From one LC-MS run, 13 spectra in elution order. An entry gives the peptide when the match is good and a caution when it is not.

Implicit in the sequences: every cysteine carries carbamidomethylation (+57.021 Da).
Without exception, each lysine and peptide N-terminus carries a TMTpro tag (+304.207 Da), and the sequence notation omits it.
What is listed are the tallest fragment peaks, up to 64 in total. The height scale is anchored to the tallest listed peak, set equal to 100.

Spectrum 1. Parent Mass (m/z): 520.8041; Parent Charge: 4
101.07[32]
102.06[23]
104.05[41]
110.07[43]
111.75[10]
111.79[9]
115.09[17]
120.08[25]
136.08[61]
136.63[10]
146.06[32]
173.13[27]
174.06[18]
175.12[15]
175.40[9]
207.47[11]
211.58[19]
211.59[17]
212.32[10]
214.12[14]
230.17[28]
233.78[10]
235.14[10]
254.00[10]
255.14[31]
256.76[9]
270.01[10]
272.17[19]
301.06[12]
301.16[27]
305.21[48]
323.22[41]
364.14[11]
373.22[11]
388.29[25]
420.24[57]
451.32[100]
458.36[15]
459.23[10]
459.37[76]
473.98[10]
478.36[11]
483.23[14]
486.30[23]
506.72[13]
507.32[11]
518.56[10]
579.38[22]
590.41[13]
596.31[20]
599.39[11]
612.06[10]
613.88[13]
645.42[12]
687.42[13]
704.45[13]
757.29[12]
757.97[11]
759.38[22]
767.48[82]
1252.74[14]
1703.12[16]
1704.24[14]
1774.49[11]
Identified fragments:
767.48 → y7
420.24 → b1
305.21 → cleaved tag
101.07 → Imm-Q
255.14 → y2-NH3
486.30 → y4
272.17 → y2
175.12 → y1
373.22 → y3
599.39 → y5
235.14 → y4-NH3^2+
Shortlist:
* DAVRRPQADPALLTPR (probable)
Molecular formula: C84[13C]7H155N27[15N]2O26
Mass error: -0.0 ppm
Intensity explained: 24%
Bond coverage: 7 of 15
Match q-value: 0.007
From protein: Translation initiation factor IF-2, mitochondrial (MTIF2, P46199)
Residues the ladder does not order: A2-D9, P10-A11

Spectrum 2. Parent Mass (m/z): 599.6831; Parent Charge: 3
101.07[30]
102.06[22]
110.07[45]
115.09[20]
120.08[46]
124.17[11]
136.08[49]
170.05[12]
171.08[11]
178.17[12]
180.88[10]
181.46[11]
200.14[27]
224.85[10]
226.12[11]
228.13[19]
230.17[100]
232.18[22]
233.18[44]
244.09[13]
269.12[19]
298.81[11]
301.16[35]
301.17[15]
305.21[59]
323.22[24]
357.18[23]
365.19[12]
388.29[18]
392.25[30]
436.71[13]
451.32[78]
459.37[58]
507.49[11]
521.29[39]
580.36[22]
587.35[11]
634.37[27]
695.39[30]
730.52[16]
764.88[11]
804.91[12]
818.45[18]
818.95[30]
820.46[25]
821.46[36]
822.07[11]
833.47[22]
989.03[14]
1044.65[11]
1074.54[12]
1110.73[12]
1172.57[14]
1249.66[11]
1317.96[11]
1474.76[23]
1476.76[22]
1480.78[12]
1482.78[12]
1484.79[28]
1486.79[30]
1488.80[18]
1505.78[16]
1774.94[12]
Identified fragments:
451.32 → y1
305.21 → cleaved tag
521.29 → b2
392.25 → b1
695.39 → y3
101.07 → Imm-Q
634.37 → b3
102.06 → Imm-E
833.47 → b5
580.36 → y2
Shortlist:
* SELQAIRDEK (confident)
Molecular formula: C65[13C]14H135N17[15N]4O25
Mass error: -0.8 ppm
Intensity explained: 24%
Bond coverage: 7 of 9
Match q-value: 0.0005
From protein: GRIP and coiled-coil domain-containing protein 1 (GCC1, Q96CN9)
Residues the ladder does not order: Q4-A5, I6-R7

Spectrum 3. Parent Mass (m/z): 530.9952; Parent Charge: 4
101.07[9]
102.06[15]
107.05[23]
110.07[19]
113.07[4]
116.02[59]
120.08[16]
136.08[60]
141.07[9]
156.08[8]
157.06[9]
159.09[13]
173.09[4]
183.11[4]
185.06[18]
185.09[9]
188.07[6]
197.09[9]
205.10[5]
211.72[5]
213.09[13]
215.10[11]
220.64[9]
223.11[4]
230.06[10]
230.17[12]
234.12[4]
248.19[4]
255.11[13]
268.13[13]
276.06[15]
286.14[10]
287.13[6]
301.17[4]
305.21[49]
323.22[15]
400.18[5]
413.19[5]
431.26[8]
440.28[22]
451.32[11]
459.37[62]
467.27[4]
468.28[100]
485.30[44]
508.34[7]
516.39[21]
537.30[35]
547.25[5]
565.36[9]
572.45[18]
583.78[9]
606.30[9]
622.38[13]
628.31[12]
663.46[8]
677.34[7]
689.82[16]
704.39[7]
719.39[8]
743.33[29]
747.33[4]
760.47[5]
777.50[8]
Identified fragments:
468.28 → b1
136.08 → Imm-Y
305.21 → cleaved tag
743.33 → b3
440.28 → a1
110.07 → Imm-H
120.08 → Imm-F
689.82 → y10^2+
159.09 → Imm-W
628.31 → b2
583.78 → y8^2+
205.10 → y1
747.33 → y11^2+
Shortlist:
* YCDPDSYHRRDFW (probable)
Molecular formula: C89[13C]7H130N24[15N]2O27S
Mass error: +1.0 ppm
Intensity explained: 36%
Bond coverage: 5 of 12
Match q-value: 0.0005
From protein: Splicing factor U2AF 65 kDa subunit (U2AF2, P26368)
Residues the ladder does not order: P4-D5, S6-F12

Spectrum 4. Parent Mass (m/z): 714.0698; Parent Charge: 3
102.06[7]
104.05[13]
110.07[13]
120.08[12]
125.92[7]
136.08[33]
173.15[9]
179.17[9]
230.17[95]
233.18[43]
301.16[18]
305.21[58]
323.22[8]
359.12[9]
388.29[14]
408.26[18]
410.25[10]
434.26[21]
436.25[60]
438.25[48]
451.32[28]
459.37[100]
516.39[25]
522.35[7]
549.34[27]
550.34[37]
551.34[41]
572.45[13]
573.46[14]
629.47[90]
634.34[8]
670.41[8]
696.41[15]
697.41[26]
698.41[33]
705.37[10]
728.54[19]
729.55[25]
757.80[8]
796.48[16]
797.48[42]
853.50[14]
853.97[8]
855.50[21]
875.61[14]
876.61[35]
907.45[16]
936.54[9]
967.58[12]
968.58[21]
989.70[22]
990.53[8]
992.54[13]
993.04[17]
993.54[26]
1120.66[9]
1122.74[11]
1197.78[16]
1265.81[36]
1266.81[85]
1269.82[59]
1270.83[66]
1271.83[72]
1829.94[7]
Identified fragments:
305.21 → cleaved tag
451.32 → y1
434.26 → b1
907.45 → b6
104.05 → Imm-M
705.37 → b4
936.54 → y5
1120.66 → y7
634.34 → b3
853.97 → y13^2+
102.06 → Imm-E
Shortlist:
* EAEAMALLAEAERK (probable)
Molecular formula: C80[13C]14H160N20[15N]4O29S
Mass error: +1.0 ppm
Intensity explained: 11%
Bond coverage: 7 of 13
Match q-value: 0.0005
From protein: Alpha-soluble NSF attachment protein (NAPA, P54920)
Residues the ladder does not order: A2-E3, M5-A6, L8-A9, E10-R13

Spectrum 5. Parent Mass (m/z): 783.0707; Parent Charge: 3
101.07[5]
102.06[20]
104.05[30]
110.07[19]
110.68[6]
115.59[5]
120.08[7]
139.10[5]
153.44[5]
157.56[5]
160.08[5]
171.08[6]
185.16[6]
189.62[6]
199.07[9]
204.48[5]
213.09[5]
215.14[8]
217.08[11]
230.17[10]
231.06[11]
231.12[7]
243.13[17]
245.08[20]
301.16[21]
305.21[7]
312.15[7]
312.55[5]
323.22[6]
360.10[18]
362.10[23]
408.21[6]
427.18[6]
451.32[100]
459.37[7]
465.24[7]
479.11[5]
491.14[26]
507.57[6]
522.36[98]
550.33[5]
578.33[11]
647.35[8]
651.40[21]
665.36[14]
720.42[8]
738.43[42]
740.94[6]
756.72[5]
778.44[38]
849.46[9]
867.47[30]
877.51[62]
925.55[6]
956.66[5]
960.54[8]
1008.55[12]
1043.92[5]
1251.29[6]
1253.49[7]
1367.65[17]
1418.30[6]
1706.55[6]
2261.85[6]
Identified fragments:
451.32 → y1
522.36 → y2
877.51 → b5
738.43 → y4
778.44 → b4
104.05 → Imm-M
867.47 → y5
491.14 → int(MDDE)
362.10 → int(MDD)
651.40 → y3
102.06 → Imm-E
245.08 → int(DE)
360.10 → int(DDE)
243.13 → int(EI)
1367.65 → b9
665.36 → b3
1008.55 → b6
217.08 → int(ES)
578.33 → b2
231.06 → int(DD)
199.07 → int(ES-H2O)
849.46 → y5-H2O
720.42 → y4-H2O
215.14 → int(EI-CO)
647.35 → b3-H2O
465.24 → b1
231.12 → int(VM)
305.21 → cleaved tag
550.33 → a2
Shortlist:
* CLSLVMDDEIESEAK (confident)
Molecular formula: C87[13C]14H169N19[15N]4O35S2
Mass error: -1.8 ppm
Intensity explained: 74%
Bond coverage: 12 of 14
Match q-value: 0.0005
From protein: Nexilin (NEXN, Q0ZGT2)
Residues the ladder does not order: D7-E9

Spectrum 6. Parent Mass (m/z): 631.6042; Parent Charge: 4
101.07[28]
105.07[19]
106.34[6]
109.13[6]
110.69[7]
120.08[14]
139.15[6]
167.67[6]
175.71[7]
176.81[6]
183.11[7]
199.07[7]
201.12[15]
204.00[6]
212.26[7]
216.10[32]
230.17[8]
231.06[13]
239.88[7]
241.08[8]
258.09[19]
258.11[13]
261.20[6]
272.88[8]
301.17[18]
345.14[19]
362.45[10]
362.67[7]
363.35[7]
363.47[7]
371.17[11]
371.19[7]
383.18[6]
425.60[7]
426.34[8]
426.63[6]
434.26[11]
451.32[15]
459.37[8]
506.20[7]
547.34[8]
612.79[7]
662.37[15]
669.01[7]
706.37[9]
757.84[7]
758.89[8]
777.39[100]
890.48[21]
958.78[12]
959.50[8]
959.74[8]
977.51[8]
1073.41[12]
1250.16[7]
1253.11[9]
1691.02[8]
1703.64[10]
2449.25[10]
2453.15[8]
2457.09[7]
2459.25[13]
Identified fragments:
777.39 → b4
101.07 → Imm-Q
890.48 → b5
345.14 → int(SQE)
662.37 → b3
451.32 → y1
434.26 → b1
959.50 → b6-H2O
547.34 → b2
977.51 → b6
371.19 → int(QEI)
Shortlist:
* ELDDISQEIAQLQREK (probable)
Molecular formula: C96[13C]14H185N25[15N]4O37
Mass error: +1.6 ppm
Intensity explained: 34%
Bond coverage: 7 of 15
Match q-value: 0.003
From protein: Epidermal growth factor receptor substrate 15-like 1 (EPS15L1, Q9UBC2)
Residues the ladder does not order: Q7-E15

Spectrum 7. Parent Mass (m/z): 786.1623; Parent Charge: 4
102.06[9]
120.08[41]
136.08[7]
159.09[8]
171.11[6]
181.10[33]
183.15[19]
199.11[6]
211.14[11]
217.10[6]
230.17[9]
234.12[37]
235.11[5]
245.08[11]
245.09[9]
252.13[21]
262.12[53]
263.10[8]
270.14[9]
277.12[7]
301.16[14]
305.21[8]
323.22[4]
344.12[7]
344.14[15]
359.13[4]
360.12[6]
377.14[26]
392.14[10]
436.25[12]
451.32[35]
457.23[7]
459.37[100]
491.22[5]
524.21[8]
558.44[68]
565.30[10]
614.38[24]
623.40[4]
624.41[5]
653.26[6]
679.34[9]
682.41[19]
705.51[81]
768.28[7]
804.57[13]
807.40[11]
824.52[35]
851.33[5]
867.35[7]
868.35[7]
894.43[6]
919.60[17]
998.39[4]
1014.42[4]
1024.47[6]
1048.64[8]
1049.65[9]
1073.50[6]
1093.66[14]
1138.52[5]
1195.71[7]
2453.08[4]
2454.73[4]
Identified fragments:
824.52 → y4
451.32 → y1
614.38 → y2
1093.66 → y7
436.25 → b1
807.40 → b4
565.30 → b2
102.06 → Imm-E
679.34 → b3
305.21 → cleaved tag
136.08 → Imm-Y
894.43 → b5
Shortlist:
* MENQSENNDIDEVIIPTAPLYK (probable)
Molecular formula: C125[13C]14H223N29[15N]4O46S
Mass error: +0.1 ppm
Intensity explained: 18%
Bond coverage: 9 of 21
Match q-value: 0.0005
From protein: Tumor susceptibility gene 101 protein (TSG101, Q99816)
Residues the ladder does not order: E6-I15, P16-A18, P19-L20

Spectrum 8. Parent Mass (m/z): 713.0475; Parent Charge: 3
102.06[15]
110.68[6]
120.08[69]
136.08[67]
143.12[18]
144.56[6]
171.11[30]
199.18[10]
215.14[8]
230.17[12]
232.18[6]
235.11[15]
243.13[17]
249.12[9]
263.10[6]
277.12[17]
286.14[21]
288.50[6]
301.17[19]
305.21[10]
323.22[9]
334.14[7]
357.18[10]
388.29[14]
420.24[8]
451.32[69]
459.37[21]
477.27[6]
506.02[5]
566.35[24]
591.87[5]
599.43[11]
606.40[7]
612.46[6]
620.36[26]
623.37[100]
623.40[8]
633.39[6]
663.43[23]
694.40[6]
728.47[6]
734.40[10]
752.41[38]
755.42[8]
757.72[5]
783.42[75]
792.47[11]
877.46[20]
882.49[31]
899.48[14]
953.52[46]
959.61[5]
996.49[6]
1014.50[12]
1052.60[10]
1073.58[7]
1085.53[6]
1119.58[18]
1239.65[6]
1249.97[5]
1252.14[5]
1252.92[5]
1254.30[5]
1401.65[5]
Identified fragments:
623.37 → y3
783.42 → b4
120.08 → Imm-F
451.32 → y1
136.08 → Imm-Y
953.52 → b6
752.41 → y4
882.49 → b5
171.11 → int(VA)
620.36 → b3
566.35 → y2
286.14 → int(VAD)
143.12 → int(VA-CO)
277.12 → int(FE)
235.11 → int(DF-CO)
102.06 → Imm-E
899.48 → y5
1014.50 → y6
734.40 → y4-H2O
1052.60 → b7
357.18 → int(AVAD)
305.21 → cleaved tag
249.12 → int(FE-CO)
420.24 → b1
755.42 → a4
334.14 → int(ADF)
263.10 → int(DF)
996.49 → y6-H2O
1085.53 → y7
Shortlist:
* DSLYVAVADFEGDK (confident)
Molecular formula: C84[13C]14H151N17[15N]4O31
Mass error: -1.4 ppm
Intensity explained: 71%
Bond coverage: 12 of 13
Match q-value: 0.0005
From protein: SH3 and PX domain-containing protein 2B (SH3PXD2B, A1X283)
Residues the ladder does not order: S2-L3

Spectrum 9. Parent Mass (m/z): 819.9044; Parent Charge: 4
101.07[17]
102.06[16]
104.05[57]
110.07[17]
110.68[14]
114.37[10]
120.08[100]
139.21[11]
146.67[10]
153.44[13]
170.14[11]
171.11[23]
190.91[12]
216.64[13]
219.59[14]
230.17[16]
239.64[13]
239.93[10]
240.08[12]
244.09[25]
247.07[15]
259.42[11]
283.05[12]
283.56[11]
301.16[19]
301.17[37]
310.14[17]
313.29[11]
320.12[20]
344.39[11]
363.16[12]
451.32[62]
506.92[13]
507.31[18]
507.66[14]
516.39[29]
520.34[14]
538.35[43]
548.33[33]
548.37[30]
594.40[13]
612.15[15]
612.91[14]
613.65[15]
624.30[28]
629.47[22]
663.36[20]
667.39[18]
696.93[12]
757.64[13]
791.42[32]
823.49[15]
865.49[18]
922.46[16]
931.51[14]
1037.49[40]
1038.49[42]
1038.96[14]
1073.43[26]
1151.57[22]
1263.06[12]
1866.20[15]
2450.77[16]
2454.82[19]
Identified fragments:
120.08 → Imm-F
451.32 → y1
104.05 → Imm-M
538.35 → y2
1038.49 → b7 isotope
1037.49 → b7
548.33 → b3
791.42 → b5
624.30 → int(PPDLNS)
663.36 → b4
320.12 → int(FGD)
667.39 → y3
865.49 → y5
310.14 → int(PPD)
101.07 → Imm-Q
922.46 → b6
102.06 → Imm-E
520.34 → a3
Shortlist:
* SGVDQMDLFGDMSTPPDLNSPTESK (probable)
Molecular formula: C127[13C]14H224N30[15N]4O50S2
Mass error: +1.9 ppm
Intensity explained: 45%
Bond coverage: 9 of 24
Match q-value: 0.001
From protein: Disabled homolog 2 (DAB2, P98082)
Residues the ladder does not order: S1-V3, L8-S20, P21-T22

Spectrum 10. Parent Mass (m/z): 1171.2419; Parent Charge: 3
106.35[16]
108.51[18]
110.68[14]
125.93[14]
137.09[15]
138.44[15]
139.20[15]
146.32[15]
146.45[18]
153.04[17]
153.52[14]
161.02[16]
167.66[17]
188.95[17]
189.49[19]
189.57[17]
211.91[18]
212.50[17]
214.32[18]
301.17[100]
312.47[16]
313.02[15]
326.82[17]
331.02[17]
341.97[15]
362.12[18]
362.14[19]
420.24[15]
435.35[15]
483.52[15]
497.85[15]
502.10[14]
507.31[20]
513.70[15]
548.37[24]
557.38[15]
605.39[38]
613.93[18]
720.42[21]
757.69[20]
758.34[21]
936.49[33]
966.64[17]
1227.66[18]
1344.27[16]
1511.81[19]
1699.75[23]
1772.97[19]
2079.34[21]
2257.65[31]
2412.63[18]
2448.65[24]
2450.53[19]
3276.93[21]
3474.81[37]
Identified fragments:
605.39 → y3
936.49 → y6
548.37 → y2
720.42 → y4
420.24 → b1
Shortlist:
* DGIHNVEGVAVDWMGDNLYWTDDGPK (possible)

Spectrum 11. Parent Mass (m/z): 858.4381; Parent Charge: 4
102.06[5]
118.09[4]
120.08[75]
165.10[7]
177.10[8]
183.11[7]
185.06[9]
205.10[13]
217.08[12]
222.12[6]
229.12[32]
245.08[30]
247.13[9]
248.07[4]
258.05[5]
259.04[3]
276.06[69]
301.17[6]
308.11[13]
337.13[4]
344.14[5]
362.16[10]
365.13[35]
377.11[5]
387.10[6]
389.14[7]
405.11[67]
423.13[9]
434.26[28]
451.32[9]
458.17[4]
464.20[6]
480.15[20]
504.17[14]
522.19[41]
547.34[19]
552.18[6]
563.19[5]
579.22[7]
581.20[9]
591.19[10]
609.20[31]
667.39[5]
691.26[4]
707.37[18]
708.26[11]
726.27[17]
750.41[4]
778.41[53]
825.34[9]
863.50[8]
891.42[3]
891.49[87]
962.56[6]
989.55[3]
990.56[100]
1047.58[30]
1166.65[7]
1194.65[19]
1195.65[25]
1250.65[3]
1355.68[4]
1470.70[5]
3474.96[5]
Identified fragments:
120.08 → Imm-F
434.26 → b1
547.34 → b2
451.32 → y1
667.39 → y3
102.06 → Imm-E
1250.65 → b8
Shortlist:
* ELENAEFIPMPDSPSPLSAAFSESEK (possible)

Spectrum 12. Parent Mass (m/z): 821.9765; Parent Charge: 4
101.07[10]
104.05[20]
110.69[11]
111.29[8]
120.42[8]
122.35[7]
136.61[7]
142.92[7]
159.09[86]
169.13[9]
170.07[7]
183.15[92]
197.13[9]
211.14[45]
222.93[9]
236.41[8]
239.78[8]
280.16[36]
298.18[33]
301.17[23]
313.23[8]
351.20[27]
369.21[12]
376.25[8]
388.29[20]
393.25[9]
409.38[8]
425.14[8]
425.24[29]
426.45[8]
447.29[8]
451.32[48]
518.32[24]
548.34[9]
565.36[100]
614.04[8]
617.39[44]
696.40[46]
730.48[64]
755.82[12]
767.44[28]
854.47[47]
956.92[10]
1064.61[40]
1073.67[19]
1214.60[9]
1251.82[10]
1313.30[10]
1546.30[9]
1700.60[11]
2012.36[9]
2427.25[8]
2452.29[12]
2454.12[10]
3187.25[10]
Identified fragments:
565.36 → y2
183.15 → int(LP-CO)
159.09 → Imm-W
730.48 → b5
451.32 → y1
854.47 → y5
696.40 → y3
211.14 → int(LP)
617.39 → b4
1064.61 → y7
280.16 → int(PIS-H2O)
298.18 → int(PIS)
425.24 → int(PVLD)
767.44 → y4
518.32 → b3
104.05 → Imm-M
369.21 → int(PISA)
101.07 → Imm-Q
548.34 → y2-NH3
197.13 → int(PV)
169.13 → int(PV-CO)
376.25 → b1
447.29 → b2
Shortlist:
* AAAVLPVLDLAQRQNGWLPISAMNK (probable)
Molecular formula: C136[13C]14H248N36[15N]4O39S
Mass error: +1.4 ppm
Intensity explained: 71%
Bond coverage: 11 of 24
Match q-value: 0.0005
From protein: NADH dehydrogenase [ubiquinone] flavoprotein 2, mitochondrial (NDUFV2, P19404)
Residues the ladder does not order: P6-L18, P19-I20

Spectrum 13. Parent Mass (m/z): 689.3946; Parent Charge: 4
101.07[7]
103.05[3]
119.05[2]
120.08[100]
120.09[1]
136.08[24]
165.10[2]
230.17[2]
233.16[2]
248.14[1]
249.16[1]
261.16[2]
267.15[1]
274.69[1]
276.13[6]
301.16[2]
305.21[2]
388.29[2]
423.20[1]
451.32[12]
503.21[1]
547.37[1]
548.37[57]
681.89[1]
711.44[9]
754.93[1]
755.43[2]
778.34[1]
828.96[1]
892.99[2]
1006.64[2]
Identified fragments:
120.08 → Imm-F
548.37 → y2
136.08 → Imm-Y
451.32 → y1
711.44 → y3
101.07 → Imm-Q
276.13 → int(FQ)
1006.64 → b6
233.16 → int(FL-CO)
305.21 → cleaved tag
755.43 → b10^2+ isotope
261.16 → int(FL)
754.93 → b10^2+
248.14 → int(FQ-CO)
274.69 → y2^2+
423.20 → int(FFQ)
778.34 → int(PEEFFQ)
503.21 → int(PEEF)
Shortlist:
* VRYGLIPEEFFQFLYPK (probable)
Molecular formula: C123[13C]14H202N24[15N]4O31
Mass error: +1.9 ppm
Intensity explained: 91%
Bond coverage: 5 of 16
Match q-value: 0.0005
From protein: ATP synthase peripheral stalk subunit b, mitochondrial (ATP5PB, P24539)
Residues the ladder does not order: V1-I6, P7-F10, F11-L14

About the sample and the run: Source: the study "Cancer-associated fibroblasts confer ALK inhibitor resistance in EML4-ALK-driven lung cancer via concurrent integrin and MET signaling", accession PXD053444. The biological source of the sample is Homo sapiens. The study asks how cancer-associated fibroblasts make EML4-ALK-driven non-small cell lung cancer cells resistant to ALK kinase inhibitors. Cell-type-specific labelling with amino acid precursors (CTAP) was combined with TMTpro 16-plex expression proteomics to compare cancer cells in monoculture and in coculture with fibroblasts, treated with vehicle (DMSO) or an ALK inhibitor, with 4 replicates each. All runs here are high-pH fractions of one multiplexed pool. Sample conditions: run type: fraction series; extract: whole proteome (no phospho-enrichment); tmt channels: vehicle (DMSO) or ALK inhibitor (AL1), monoculture or coculture with fibroblasts, 4 replicates each; fraction: 11. Digestion of the proteins employed trypsin. The instrument was Q Exactive, and the fragmentation method was HCD.